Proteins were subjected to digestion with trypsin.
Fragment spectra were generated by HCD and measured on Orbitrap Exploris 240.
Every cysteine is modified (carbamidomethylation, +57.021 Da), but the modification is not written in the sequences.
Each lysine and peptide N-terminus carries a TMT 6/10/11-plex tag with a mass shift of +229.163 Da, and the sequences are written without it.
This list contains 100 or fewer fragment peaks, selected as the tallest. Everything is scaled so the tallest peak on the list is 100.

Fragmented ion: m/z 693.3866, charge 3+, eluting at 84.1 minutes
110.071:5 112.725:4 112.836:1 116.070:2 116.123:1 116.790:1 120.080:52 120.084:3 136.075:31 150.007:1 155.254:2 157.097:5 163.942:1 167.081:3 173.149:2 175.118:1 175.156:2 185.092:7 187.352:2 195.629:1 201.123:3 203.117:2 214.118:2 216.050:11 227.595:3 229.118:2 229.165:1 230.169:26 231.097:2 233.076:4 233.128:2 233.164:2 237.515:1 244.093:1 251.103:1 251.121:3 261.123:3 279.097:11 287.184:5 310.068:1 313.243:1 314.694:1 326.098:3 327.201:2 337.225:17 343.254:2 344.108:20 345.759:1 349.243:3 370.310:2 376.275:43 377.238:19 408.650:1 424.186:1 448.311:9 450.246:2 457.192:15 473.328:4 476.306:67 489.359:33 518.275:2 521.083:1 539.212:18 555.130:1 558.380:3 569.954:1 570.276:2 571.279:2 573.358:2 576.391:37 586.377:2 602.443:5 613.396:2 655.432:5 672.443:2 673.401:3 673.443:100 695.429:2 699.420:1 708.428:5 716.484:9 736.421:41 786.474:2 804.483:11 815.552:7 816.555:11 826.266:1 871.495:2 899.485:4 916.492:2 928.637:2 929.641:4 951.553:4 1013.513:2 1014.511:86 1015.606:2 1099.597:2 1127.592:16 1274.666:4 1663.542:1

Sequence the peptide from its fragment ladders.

Precursor record: m/z 693.3866 | charge 3+ | neutral mass 2077.138 Da.

y ladder from the C-terminus, baseline water + proton = 19.018:
y1 376.275: +357.257 = K(+229.16)
y2 489.359: +113.084 = L/I
y3 576.391: +87.032 = S
y4 673.443: +97.052 = P
y5 804.483: +131.040 = M
y6 951.553: +147.070 = F
Between the last y ion and the whole peptide (MH+): 1126.59 = unidentified residues

b series (read from the N-terminus; start 1.007, a proton):
b1 377.238: +376.231 = F with the terminal +229.16
b2 476.306: +99.068 = V
b3 573.358: +97.052 = P
b4 736.421: +163.063 = Y
b5 899.485: +163.064 = Y
b6 1014.511: +115.026 = D
b7 1127.592: +113.081 = L/I
b8 1274.666: +147.074 = F

The match is FVPYYDLFMPSLK (calculated mass 2077.136 Da). Caveat: nothing in these steps tells L from I.

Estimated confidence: very high, 99%
What each peak is: 120.080 (imm(F)); 136.075 (imm(Y)); 157.097 (internal-PS-28); 167.081 (internal-PS-18); 185.092 (internal-PS); 201.123 (internal-SL); 229.118 (internal-DL); 230.169 (tag ion); 233.128 (internal-PY-28); 251.103 (internal-YD-28); 261.123 (internal-PY); 279.097 (internal-YD); 337.225 (y4^2); 349.243 (a1); 376.275 (y1); 377.238 (b1); 424.186 (internal-PYY); 448.311 (a2); 476.306 (b2); 489.359 (y2); 539.212 (internal-PYYD); 558.380 (y3-18); 573.358 (b3); 576.391 (y3); 655.432 (y4-18); 673.443 (y4); 708.428 (a4); 736.421 (b4); 786.474 (y5-18); 804.483 (y5); 871.495 (a5); 899.485 (b5); 951.553 (y6); 1014.511 (b6); 1099.597 (a7); 1127.592 (b7); 1274.666 (b8)